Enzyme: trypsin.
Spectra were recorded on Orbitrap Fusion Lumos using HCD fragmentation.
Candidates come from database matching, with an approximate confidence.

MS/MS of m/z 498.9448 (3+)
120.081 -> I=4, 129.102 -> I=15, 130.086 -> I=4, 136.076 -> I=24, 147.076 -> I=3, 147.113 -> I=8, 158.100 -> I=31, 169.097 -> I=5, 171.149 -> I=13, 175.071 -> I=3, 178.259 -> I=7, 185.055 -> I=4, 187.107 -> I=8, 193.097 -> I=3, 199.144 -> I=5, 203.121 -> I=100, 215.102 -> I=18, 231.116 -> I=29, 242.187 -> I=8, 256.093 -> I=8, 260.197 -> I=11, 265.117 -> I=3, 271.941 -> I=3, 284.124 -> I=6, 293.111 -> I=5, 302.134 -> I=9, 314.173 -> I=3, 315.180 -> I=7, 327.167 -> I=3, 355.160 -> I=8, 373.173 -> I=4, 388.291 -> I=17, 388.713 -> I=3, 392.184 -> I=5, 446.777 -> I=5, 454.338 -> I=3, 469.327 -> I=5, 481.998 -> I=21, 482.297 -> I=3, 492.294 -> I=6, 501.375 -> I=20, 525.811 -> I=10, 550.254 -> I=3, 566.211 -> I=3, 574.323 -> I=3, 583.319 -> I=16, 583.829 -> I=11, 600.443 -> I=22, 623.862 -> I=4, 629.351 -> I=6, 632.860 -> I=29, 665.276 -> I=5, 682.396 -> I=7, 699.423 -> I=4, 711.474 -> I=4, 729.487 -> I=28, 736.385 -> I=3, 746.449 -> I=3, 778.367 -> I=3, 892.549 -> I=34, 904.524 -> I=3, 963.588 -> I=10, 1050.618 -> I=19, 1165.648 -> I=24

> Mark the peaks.
  147.113 y1+ +K
  260.197 y2+ +L
  388.291 y3+ +K
  501.375 y4+ +I
  600.443 y5+ +V
  729.487 y6+ +E
  892.549 y7+ +Y
  446.777 y7++
  963.588 y8+ +A
  482.297 y8++
  1050.618 y9+ +S
  525.811 y9++
  1165.648 y10+ +D
  632.860 y11++ +V
  682.396 y12++ +V
  231.116 b2+ +MV
  129.102 y1-H2O+
  130.086 y1-NH3+
  242.187 y2-H2O+
  711.474 y6-H2O+
  574.323 y10-H2O++
  203.121 a2+
  171.149 internal VV-CO
  187.107 internal VD-CO
  199.144 internal VV
  215.102 internal VD
  265.117 internal YE-CO
  284.124 internal VDS-H2O
  293.111 internal YE
  302.134 internal VDS
  314.173 internal VVD
  373.173 internal VDSA
  392.184 internal YEV
  454.338 internal VIKL
  136.076 immonium Y

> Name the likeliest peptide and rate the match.
MVVDSAYEVIKLK (confidence 99%)